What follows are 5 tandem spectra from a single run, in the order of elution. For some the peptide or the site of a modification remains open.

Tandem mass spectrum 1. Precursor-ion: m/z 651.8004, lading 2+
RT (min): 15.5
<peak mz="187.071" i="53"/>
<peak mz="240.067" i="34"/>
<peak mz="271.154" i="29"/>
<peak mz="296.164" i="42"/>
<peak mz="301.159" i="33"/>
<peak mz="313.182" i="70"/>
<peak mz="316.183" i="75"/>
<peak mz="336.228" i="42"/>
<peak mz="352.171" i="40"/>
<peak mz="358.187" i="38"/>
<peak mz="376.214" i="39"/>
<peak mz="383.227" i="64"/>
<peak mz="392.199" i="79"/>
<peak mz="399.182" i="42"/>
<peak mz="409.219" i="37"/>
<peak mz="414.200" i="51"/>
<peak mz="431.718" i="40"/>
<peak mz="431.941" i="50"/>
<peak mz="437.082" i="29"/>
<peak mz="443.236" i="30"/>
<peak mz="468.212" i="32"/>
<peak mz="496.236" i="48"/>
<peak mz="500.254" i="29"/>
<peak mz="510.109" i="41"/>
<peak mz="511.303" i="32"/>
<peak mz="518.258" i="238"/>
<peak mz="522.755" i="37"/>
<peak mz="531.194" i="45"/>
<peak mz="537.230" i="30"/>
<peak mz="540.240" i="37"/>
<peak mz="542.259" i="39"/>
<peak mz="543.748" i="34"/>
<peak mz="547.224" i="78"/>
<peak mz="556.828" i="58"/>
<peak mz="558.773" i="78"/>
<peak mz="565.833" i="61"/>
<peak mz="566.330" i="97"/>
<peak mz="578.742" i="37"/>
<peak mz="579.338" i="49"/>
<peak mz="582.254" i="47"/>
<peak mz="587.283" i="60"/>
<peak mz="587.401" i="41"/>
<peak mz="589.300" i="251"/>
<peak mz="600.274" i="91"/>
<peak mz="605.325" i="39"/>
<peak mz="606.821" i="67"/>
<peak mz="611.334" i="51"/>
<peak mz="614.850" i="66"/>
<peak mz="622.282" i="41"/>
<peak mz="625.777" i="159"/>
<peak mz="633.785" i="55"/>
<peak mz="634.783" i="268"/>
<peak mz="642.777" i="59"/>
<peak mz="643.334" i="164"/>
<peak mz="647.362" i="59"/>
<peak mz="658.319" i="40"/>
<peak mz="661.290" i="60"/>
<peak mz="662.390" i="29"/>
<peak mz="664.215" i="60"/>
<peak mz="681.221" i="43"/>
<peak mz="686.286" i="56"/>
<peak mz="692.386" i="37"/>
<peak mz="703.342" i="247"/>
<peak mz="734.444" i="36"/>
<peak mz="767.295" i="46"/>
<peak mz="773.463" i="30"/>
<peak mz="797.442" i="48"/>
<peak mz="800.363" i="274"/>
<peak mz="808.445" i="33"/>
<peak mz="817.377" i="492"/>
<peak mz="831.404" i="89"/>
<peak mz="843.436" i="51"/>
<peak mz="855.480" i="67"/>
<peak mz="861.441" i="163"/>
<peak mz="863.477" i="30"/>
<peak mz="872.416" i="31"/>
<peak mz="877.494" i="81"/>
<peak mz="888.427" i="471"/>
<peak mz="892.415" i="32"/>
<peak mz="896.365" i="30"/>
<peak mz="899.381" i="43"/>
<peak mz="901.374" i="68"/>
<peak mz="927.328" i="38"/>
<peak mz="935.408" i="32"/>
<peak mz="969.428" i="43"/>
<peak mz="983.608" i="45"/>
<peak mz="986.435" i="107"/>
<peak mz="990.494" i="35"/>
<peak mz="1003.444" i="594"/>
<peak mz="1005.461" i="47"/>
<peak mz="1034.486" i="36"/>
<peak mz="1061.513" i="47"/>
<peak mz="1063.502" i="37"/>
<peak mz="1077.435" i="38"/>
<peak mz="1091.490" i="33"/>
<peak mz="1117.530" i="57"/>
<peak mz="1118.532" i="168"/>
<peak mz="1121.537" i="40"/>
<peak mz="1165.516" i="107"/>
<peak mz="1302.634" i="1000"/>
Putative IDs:
* Q[Deamidated]GLDANNADDLR: 95%
Chemical formula: C51H83N17O23
Marked peaks: {"187.07": "b2", "352.17": "y6++", "414.20": "internal LDAN", "468.21": "b5-H2O", "500.25": "y4-H2O", "518.26": "y4", "558.77": "y10++", "582.25": "b6-H2O", "587.28": "y11++", "589.30": "y5", "600.27": "b6", "703.34": "y6", "800.36": "y7-NH3", "817.38": "y7", "888.43": "y8", "986.44": "y9-NH3", "1003.44": "y9"}

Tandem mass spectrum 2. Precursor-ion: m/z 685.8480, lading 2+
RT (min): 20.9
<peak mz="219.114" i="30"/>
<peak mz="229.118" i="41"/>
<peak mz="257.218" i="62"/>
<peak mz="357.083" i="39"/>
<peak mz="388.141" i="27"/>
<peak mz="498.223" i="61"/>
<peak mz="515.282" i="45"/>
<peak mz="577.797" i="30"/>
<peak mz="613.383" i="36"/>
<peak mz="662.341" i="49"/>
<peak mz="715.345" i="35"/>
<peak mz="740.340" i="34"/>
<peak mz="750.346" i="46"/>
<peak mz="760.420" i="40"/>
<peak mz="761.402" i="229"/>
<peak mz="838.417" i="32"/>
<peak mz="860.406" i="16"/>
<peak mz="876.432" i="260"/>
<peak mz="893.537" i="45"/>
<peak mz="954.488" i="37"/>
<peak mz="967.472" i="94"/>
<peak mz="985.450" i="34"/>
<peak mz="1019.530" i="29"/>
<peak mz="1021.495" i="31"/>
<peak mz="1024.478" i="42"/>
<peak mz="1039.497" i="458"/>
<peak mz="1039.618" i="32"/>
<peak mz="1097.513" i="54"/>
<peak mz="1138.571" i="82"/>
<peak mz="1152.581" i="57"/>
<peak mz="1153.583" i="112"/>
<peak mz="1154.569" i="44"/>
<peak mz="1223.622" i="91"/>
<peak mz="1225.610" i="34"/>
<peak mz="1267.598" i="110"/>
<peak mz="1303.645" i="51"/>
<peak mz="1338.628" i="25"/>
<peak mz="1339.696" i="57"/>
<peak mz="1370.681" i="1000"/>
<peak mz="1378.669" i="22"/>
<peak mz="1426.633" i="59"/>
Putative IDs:
* FALYDVEEQ[Deamidated]KK: 80%
Marked peaks: {"219.11": "b2", "515.28": "y4-H2O", "662.34": "y5", "761.40": "y6", "876.43": "y7", "1021.50": "y8-H2O", "1039.50": "y8", "1152.58": "y9", "1223.62": "y10", "1370.68": "parent"}

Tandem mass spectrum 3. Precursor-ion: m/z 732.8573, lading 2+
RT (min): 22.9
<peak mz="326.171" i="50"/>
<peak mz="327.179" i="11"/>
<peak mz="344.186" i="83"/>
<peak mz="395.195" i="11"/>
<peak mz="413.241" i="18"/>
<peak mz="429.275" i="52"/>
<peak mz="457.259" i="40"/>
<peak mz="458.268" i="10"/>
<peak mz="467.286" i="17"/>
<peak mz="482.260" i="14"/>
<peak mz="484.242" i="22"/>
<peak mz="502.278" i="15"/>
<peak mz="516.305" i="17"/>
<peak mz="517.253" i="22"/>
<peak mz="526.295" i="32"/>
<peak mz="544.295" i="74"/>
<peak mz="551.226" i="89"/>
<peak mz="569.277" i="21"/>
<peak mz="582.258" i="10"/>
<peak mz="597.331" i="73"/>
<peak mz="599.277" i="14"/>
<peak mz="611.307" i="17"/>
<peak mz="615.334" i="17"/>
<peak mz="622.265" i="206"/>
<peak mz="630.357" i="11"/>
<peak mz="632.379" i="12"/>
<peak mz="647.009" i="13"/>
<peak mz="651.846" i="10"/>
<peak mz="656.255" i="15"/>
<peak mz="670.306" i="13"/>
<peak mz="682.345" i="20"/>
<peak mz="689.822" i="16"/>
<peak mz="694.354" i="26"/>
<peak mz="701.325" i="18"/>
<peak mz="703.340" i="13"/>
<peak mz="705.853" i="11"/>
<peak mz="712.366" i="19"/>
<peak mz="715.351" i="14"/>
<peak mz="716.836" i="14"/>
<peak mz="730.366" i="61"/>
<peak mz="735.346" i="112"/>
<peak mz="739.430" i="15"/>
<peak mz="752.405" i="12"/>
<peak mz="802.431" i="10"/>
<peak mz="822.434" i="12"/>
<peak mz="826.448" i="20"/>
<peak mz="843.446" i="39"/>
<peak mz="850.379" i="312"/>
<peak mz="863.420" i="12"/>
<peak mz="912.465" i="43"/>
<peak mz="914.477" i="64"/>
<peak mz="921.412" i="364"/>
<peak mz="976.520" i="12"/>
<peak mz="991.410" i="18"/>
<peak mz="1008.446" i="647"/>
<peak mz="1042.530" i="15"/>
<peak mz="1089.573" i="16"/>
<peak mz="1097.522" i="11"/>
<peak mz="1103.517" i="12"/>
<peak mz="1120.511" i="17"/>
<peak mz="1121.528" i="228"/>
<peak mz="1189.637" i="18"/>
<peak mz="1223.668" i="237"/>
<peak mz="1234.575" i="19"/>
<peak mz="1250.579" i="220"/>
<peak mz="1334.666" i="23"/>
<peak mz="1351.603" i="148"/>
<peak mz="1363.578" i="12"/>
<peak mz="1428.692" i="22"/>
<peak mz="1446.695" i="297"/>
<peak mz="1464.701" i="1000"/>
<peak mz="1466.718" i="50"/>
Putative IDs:
* LTELSAN[Deamidated]IAC[Carbamidomethyl]SER: 99%
Chemical formula: C59H101N17O24S
Marked peaks: {"326.17": "b3-H2O", "344.19": "b3", "429.28": "a4", "457.26": "b4", "516.31": "a5", "526.30": "b5-H2O", "544.30": "b5", "551.23": "y4", "597.33": "b6-H2O", "615.33": "b6", "622.27": "y5", "730.37": "b7", "735.35": "y6", "843.45": "b8", "850.38": "y7", "914.48": "b9", "921.41": "y8", "991.41": "y9-NH3", "1008.45": "y9", "1103.52": "y10-H2O", "1121.53": "y10", "1250.58": "y11", "1351.60": "y12", "1464.70": "parent"}

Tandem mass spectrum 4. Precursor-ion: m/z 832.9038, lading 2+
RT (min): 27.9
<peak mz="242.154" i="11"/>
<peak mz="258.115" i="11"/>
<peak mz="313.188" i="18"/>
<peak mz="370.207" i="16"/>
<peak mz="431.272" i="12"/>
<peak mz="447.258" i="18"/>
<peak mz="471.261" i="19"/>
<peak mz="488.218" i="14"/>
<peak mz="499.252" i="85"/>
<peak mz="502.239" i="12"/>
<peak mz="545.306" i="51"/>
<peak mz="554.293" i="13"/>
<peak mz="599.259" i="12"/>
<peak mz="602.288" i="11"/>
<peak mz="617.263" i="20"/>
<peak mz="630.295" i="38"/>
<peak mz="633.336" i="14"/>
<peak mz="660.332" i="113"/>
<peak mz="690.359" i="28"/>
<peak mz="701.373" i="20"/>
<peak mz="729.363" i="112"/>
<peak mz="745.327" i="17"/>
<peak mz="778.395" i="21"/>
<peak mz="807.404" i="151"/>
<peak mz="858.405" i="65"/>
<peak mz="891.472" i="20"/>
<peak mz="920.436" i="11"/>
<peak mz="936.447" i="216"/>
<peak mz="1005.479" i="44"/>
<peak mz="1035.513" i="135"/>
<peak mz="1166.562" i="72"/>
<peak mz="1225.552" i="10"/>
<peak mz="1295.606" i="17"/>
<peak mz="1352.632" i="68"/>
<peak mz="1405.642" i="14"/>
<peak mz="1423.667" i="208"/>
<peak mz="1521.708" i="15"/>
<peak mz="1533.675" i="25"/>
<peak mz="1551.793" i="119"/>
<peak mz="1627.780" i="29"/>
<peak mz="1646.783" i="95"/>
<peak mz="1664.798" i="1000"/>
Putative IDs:
* IQAGEMVEFN[Deamidated]NGNIK: 85%
* IQAGEMVEFNN[Deamidated]GNIK: 10%
The site of the modification is ambiguous.
Chemical formula: C71H113N19O25S
Marked peaks for the first candidate: {"242.15": "b2", "313.19": "b3", "370.21": "b4", "431.27": "y4", "471.26": "a5", "499.25": "b5", "545.31": "y5", "630.30": "b6", "660.33": "y6", "701.37": "a7", "729.36": "b7", "807.40": "y7", "858.41": "b8", "936.45": "y8", "1005.48": "b9", "1035.51": "y9", "1166.56": "y10", "1295.61": "y11", "1352.63": "y12", "1405.64": "y13-H2O", "1423.67": "y13", "1664.80": "parent"}

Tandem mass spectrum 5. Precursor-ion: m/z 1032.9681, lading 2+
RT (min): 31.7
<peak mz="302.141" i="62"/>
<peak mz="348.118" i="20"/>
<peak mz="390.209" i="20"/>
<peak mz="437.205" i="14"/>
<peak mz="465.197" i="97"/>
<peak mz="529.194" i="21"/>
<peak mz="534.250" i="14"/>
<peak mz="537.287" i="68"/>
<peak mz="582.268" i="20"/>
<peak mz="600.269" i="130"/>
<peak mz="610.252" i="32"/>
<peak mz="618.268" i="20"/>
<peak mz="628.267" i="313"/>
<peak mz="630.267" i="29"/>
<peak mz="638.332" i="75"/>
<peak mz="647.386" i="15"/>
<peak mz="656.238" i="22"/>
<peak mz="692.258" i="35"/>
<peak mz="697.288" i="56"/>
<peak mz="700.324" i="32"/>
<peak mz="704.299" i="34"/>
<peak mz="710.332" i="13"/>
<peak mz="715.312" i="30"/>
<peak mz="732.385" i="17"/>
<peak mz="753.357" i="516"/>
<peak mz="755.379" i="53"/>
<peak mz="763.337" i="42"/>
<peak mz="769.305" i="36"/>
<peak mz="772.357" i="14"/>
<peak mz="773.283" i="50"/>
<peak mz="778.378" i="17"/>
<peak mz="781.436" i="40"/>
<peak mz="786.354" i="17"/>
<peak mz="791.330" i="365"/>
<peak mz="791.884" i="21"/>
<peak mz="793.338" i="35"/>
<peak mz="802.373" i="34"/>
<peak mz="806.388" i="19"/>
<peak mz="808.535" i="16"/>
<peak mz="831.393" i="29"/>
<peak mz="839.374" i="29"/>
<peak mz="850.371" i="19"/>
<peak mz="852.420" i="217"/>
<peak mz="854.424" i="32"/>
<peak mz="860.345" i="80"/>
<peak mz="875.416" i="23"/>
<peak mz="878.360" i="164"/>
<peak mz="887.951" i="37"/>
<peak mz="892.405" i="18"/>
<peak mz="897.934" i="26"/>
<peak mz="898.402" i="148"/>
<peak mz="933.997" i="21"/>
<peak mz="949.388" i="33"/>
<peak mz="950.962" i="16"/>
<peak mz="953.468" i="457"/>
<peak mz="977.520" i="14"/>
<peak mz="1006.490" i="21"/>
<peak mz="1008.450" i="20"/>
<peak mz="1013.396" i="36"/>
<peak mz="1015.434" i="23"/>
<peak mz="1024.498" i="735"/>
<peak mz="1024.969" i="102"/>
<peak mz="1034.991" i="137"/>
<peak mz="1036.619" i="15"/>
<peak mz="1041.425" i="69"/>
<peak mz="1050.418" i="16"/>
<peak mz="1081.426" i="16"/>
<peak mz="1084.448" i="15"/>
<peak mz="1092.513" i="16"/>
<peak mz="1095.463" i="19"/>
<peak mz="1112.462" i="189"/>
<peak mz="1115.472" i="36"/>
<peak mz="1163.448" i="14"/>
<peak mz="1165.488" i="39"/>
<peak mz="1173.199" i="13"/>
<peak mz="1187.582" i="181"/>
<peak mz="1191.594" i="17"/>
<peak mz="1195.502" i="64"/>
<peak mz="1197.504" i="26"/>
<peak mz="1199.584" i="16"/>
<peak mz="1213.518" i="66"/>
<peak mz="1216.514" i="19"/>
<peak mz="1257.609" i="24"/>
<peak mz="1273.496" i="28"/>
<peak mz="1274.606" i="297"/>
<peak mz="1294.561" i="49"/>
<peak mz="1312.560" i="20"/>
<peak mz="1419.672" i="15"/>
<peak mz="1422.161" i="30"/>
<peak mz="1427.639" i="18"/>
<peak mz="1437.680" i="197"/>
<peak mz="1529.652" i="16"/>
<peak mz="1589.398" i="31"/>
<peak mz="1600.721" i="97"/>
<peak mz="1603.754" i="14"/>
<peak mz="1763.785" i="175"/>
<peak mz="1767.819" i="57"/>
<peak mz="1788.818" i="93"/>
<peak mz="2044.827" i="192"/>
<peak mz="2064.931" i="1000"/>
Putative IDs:
* SDVYYYSYATVDTFNTR: 99%
Chemical formula: C94H129N21O32
Marked peaks: {"390.21": "y3", "437.21": "a4", "465.20": "b4", "537.29": "y4", "600.27": "a5", "610.25": "b5-H2O", "628.27": "b5", "638.33": "y5", "710.33": "y12-H2O++", "753.36": "y6", "763.34": "a6", "791.33": "b6", "850.37": "a7", "852.42": "y7", "860.35": "b7-H2O", "878.36": "b7", "953.47": "y8", "1006.49": "y9-H2O", "1024.50": "y9", "1041.43": "b8", "1112.46": "b9", "1187.58": "y10", "1195.50": "b10-H2O", "1213.52": "b10", "1274.61": "y11", "1294.56": "b11-H2O", "1312.56": "b11", "1419.67": "y12-H2O", "1437.68": "y12", "1600.72": "y13", "1763.79": "y14", "2064.93": "parent"}

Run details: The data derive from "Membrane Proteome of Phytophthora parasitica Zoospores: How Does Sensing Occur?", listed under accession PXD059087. Origin (species): Phytophthora nicotianae. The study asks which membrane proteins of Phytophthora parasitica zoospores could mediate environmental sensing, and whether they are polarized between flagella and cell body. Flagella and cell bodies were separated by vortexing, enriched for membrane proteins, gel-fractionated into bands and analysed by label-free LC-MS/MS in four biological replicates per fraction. Experimental condition: material: zoospore flagella membrane fraction; time: zoospore stage; medium: V8 liquid medium, then 2% water agar for 7 days, zoospores released in water; extract: membrane-enriched (Mem-PER), SDS-PAGE gel band in-gel tryptic digest. The digestion used trypsin. Source instrument: timsTOF Pro.